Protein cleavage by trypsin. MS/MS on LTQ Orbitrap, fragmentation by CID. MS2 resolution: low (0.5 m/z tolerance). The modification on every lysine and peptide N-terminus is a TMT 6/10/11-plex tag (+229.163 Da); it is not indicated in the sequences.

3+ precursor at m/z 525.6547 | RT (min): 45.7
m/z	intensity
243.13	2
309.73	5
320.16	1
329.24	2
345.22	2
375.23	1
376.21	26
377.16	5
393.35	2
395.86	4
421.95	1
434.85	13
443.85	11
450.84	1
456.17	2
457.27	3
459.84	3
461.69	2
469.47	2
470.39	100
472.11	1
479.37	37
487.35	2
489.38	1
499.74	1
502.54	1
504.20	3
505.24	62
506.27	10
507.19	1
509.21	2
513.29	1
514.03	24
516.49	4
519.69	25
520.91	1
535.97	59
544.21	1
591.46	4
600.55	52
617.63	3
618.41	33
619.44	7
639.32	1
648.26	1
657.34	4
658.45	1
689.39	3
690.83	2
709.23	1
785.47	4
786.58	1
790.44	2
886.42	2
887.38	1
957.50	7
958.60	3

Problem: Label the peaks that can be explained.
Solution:
b7-H2O^2+ 470.39
y2 505.24
b8^2+ 535.97
b9^2+ 600.55
b7^2+ 479.37
y3 618.41
y1 376.21
precursor-H2O^3+ 519.69
b6-H2O^2+ 434.85
b6^2+ 443.85
y2 13C 506.27
y3 13C 619.44
b7 957.50
y1 13C 377.16
y3^2+ 309.73
b5 785.47
b9-H2O^2+ 591.46
y5^2+ 395.86
y7^2+ 516.49
b4 657.34
b2 457.27
y4 689.39
y6^2+ 459.84
b7 13C 958.60
y5 790.44
b5^2+ 393.35
b1 329.24
b5 13C 786.58
b4 13C 658.45

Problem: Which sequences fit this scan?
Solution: VQSLQTALEK (0.99)

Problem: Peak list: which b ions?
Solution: b1, b2, b4, b5, b6, b7, b8 and b9.

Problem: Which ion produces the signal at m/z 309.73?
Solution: The signal at m/z 309.73 corresponds to y3^2+, namely the last 3 residues (LEK), charge 2+.

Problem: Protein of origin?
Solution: Homeobox protein cut-like 1 (CUX1, P39880), residues 197 to 206.